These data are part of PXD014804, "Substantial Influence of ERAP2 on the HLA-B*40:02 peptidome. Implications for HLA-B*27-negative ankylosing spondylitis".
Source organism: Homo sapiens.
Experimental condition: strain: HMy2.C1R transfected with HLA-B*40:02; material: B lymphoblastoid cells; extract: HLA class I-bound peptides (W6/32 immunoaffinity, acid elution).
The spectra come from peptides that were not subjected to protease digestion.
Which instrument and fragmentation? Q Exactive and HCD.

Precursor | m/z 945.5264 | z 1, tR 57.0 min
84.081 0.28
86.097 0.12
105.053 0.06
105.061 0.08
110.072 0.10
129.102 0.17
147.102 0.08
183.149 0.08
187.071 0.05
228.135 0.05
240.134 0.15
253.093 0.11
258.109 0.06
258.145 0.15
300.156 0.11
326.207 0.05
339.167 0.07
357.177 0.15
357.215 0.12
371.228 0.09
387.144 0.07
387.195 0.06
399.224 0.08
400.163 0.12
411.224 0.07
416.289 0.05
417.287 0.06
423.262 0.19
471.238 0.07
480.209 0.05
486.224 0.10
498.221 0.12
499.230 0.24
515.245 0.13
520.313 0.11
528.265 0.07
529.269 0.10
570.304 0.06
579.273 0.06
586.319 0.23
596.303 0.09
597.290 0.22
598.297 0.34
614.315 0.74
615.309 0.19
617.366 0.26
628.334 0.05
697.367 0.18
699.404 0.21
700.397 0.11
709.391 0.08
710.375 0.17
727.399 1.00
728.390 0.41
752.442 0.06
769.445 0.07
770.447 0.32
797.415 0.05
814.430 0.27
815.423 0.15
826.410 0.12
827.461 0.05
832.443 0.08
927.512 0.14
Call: KEEQVISL (good)
Mods: none | Calculated monoisotopic mass: 944.5179 Da | Precursor error: +1.3 ppm | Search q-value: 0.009 | Protein's organism: Homo sapiens | Precursor neutral mass: 944.519 Da | Stretches of unproven order: K1-E2, E3-Q4
Peak identities: 727.399 is b6, 614.315 is b5, 84.081 is imm(K-NH3), 814.430 is b7, 586.319 is a5, 597.290 is b5-NH3, 699.404 is a6, 710.375 is b6-NH3, 357.177 is int EQV, 258.145 is b2, 927.512 is precursor-H2O, 515.245 is b4, 86.097 is imm(L/I), 498.221 is b4-NH3, 596.303 is b5-H2O, 709.391 is b6-H2O, 339.167 is int EQV-H2O